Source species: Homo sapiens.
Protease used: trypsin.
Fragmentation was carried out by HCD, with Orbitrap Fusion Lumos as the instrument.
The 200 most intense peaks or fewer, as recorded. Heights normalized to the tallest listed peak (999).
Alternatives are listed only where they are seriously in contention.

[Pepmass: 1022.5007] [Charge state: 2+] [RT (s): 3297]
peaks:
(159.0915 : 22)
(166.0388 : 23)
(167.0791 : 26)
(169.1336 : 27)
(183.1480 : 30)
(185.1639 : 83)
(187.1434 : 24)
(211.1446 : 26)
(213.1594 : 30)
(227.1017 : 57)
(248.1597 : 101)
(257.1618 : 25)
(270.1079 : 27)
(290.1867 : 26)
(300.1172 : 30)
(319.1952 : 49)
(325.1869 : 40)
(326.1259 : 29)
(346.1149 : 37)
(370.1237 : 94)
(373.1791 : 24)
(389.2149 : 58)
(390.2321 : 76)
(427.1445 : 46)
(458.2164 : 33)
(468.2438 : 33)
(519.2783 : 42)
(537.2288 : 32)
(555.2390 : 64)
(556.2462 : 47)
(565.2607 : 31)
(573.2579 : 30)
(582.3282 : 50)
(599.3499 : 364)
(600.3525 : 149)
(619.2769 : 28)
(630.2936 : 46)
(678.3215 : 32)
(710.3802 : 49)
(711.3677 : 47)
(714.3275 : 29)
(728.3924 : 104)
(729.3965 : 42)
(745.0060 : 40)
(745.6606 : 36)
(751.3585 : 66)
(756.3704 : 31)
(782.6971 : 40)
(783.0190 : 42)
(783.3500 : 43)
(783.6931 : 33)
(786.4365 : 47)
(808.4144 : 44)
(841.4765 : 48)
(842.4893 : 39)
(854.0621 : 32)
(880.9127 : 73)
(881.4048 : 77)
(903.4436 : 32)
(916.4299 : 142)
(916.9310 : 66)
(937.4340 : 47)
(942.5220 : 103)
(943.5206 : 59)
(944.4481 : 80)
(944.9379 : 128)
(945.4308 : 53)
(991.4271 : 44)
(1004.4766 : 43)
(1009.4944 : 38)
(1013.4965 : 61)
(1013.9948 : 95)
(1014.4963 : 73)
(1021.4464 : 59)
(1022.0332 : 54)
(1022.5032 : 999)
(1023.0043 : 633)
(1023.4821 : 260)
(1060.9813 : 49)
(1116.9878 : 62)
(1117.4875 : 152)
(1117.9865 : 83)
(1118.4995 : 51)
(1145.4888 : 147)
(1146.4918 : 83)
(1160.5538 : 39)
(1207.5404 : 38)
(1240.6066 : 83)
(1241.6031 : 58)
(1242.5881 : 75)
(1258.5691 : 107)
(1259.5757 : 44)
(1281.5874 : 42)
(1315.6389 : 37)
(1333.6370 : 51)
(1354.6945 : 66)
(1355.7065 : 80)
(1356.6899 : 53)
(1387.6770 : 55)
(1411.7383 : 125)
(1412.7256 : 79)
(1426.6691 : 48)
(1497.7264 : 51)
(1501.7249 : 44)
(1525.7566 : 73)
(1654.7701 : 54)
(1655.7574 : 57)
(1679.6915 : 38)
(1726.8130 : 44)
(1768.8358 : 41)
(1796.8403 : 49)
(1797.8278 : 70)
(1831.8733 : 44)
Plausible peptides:
  LVSQDNFGFDLPAVEAATK plus a sodium ion in place of a proton (+21.982 Da), site not determined, strong, 90%
Source protein: Spectrin beta chain, non-erythrocytic 1 (SPTBN1, Q01082) | Organism: Homo sapiens
Peak labels: 185.1639 [a(2)], 213.1594 [b(2)], 248.1597 [y(2)], 319.1952 [y(3)], 390.2321 [y(4)], 468.2438 [internal PAVEA], 519.2783 [y(5)], 751.3585 [y(14)++], 786.4365 [y(8)], 916.4299 [y(17)++], 916.9310 [y(17)++ isotope], 1013.4965 [precursor-H2O++], 1013.9948 [precursor-NH3++], 1014.4963 [precursor-NH3++ isotope], 1022.5032 [precursor++], 1023.0043 [precursor++ isotope], 1117.4875 [a(10)], 1118.4995 [a(10) isotope], 1145.4888 [b(10)], 1146.4918 [b(10) isotope], 1240.6066 [y(12)], 1241.6031 [y(12) isotope], 1258.5691 [b(11)], 1259.5757 [b(11) isotope], 1387.6770 [y(13)], 1426.6691 [b(13)], 1497.7264 [a(14)], 1501.7249 [y(14)], 1525.7566 [b(14)], 1654.7701 [b(15)], 1726.8130 [y(16)-H2O], 1796.8403 [b(17)], 1831.8733 [y(17)]